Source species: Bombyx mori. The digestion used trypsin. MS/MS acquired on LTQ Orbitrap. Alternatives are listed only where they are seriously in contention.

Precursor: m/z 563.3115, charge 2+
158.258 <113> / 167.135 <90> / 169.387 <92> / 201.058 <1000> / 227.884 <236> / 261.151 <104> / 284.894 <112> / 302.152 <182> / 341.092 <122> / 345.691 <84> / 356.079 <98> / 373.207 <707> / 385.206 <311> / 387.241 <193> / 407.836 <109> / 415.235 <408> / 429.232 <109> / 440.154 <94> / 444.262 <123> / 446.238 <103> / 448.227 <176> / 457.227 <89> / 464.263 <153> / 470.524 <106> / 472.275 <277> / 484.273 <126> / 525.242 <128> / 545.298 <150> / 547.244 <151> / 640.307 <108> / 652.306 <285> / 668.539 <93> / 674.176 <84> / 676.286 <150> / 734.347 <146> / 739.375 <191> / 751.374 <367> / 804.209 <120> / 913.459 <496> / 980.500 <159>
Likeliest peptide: VLSGSTSFISK, 0.25
Precursor neutral mass: 1124.608 Da
Ion assignments: y7^2 = 385.206, y9 = 913.459, y9^2 = 457.227, b6 = 545.298, y9-H2O^2 = 448.227